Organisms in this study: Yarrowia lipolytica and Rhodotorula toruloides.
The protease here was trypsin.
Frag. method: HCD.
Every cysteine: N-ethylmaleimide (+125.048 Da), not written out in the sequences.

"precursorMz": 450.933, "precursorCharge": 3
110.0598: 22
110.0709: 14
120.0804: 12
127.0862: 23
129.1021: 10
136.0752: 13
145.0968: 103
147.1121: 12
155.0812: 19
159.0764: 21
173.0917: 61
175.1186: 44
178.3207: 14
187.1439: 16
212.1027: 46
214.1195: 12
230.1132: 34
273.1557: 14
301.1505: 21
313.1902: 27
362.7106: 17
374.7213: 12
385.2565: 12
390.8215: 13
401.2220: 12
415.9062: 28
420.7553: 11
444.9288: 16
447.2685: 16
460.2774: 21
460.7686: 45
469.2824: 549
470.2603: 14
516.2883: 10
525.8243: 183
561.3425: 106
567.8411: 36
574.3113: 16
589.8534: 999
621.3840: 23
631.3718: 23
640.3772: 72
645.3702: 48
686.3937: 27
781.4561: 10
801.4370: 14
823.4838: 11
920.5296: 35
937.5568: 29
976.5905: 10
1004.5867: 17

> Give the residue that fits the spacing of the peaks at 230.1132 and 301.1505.
For a gap of 71.0373, the match is alanine (A), with residue mass 71.0371.

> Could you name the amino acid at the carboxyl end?
R = arginine.

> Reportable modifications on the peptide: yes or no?
No.

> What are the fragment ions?
175.1186 (y1), 385.2565 (y3), 420.7553 (y7^2), 937.5568 (y8), 469.2824 (y8^2), 525.8243 (y9^2), 561.3425 (y10^2), 589.8534 (y11^2), 640.3772 (y12^2), 173.0917 (b2), 230.1132 (b3), 301.1505 (b4), 621.3840 (y5-NH3), 823.4838 (y7-NH3), 920.5296 (y8-NH3), 460.2774 (y8-H2O^2), 460.7686 (y8-NH3^2), 631.3718 (y12-H2O^2), 155.0812 (b2-H2O), 212.1027 (b3-H2O), 145.0968 (a2), 273.1557 (a4), 444.9288 (prec-H2O^3), 159.0764 (int TG)

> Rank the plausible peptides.
ATGALPTTPRPLR
Conf.: 0.99